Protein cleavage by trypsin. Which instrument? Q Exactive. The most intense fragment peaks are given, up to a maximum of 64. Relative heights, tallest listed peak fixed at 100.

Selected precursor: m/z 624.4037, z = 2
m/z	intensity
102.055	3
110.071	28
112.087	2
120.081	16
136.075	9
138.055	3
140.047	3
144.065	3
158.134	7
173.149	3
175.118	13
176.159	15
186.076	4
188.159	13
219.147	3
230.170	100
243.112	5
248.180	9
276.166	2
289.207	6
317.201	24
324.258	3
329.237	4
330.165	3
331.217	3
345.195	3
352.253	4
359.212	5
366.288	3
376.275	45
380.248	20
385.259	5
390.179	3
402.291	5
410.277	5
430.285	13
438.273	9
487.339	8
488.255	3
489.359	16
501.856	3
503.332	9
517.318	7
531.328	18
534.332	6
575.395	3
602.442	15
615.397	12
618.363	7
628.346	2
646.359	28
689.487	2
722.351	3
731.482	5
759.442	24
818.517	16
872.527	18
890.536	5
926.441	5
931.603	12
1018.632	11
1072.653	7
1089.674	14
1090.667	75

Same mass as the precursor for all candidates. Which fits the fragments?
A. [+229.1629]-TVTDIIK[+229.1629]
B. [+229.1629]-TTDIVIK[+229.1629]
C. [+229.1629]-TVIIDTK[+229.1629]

(A)

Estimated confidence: 0.95
Fragment annotation: 230.170 is tag ion, 330.165 is internal TDI, 331.217 is b1, 376.275 is y1, 402.291 is a2, 430.285 is b2, 489.359 is y2, 531.328 is b3, 602.442 is y3, 615.397 is parent-18(2+), 618.363 is a4, 628.346 is b4-18, 646.359 is b4, 759.442 is b5, 818.517 is y5, 872.527 is b6